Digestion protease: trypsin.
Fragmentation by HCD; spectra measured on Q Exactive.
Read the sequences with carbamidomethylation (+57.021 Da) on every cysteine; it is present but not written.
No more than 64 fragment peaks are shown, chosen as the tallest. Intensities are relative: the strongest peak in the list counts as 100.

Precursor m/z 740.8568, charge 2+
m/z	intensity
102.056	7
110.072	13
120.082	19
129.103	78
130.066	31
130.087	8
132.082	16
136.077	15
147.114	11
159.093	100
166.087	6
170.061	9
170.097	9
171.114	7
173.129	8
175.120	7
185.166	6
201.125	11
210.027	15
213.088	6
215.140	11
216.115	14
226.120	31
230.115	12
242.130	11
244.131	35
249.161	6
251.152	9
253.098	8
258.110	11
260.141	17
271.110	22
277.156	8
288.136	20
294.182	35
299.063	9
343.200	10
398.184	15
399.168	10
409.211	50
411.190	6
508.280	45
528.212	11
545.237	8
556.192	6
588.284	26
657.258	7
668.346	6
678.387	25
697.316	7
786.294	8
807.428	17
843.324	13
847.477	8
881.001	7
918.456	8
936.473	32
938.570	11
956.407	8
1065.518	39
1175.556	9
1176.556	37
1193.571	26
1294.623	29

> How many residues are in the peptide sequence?
12 amino acid residues.

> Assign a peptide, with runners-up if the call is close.
1. WTQEEEGIVDKF (firm)

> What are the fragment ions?
ion	m/z
y1	166.087
y2	294.182
y3	409.211
y4	508.280
y6	678.387
y7	807.428
y8	936.473
y9	1065.518
y10	1193.571
y11	1294.623
b2	288.136
b4	545.237
y2-NH3	277.156
y8-H2O	918.456
y10-H2O	1175.556
y10-NH3	1176.556
y10-H2O^2	588.284
b3-H2O	398.184
b3-NH3	399.168
b4-NH3	528.212
b5-NH3	657.258
b6-NH3	786.294
b7-NH3	843.324
b8-NH3	956.407
a2	260.141
internal GI	171.114
internal TQ	230.115
internal DK	244.131
internal QE	258.110
internal VDK	343.200
imm. E	102.056
imm. F	120.082
imm. W	159.093

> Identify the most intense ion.
The ion imm. W gives the peak at m/z 159.093; it corresponds to the immonium ion of tryptophan.

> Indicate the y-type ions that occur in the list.
y1, y2, y3, y4, y6, y7, y8, y9, y10 and y11.

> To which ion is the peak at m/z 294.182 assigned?
Assignment for m/z 294.182: y2, i.e. the last 2 residues (KF), charge 1+.